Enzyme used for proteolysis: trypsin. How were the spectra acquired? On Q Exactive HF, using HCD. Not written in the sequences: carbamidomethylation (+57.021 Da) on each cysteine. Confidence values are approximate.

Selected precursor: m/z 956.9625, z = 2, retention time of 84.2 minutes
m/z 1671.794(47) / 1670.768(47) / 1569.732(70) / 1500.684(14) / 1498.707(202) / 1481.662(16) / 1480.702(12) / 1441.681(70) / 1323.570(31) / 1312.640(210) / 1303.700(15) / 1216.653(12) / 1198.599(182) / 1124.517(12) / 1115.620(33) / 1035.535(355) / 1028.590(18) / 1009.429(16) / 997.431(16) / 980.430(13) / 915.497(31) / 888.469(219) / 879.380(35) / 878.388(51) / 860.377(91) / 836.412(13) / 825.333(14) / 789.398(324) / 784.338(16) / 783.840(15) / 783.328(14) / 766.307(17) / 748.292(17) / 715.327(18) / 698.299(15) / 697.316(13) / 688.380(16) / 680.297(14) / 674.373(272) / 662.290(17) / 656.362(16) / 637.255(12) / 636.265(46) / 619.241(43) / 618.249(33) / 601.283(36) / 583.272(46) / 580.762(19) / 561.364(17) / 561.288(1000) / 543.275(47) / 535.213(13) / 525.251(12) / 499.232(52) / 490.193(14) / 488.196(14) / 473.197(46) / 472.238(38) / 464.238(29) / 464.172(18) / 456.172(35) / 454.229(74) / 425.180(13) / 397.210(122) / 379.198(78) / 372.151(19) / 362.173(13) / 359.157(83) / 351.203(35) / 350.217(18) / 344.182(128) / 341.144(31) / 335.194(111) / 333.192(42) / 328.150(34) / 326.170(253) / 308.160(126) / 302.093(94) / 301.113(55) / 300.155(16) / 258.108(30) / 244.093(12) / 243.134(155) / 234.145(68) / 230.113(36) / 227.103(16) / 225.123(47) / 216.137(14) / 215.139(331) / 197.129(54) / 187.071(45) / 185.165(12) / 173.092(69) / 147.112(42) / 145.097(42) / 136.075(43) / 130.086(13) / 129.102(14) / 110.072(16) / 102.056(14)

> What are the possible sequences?
1. EITAGENYFVDLPETSK [99%]

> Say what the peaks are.
a(1) 102.06 | y(1)-H2O 129.10 | y(1)-NH3 130.09 | Imm-Y 136.08 | internal-TA-CO 145.10 | y(1) 147.11 | internal-TA 173.09 | internal-GE 187.07 | a(2) 215.14 | y(2)-H2O 216.14 | b(2)-H2O 225.12 | internal-PE 227.10 | internal-TAG 230.11 | y(2) 234.15 | b(2) 243.13 | internal-EN 244.09 | internal-AGE 258.11 | internal-GEN 301.11 | b(3)-H2O 326.17 | internal-PET 328.15 | y(3) 335.19 | b(3) 344.18 | internal-TAGE 359.16 | internal-FVD 362.17 | internal-AGEN 372.15 | b(4)-H2O 397.21 | internal-NYF 425.18 | b(5)-H2O 454.23 | y(4) 464.24 | b(5) 472.24 | y(5)-H2O 543.28 | y(5) 561.29 | b(6)-H2O 583.27 | b(6) 601.28 | y(6)-H2O 656.36 | y(6) 674.37 | b(7)-H2O 697.32 | b(7)-NH3 698.30 | b(7) 715.33 | y(7) 789.40 | b(8)-H2O 860.38 | b(8) 878.39 | y(8) 888.47 | y(9) 1035.54 | b(10) 1124.52 | y(10) 1198.60 | y(11) 1312.64 | y(12) 1441.68 | y(13)-H2O 1480.70 | y(13)-NH3 1481.66 | y(13) 1498.71 | y(14) 1569.73

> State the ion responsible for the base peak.
The peak at m/z 561.288 is the ion y(5), which here means the last 5 residues (PETSK), charge 1+.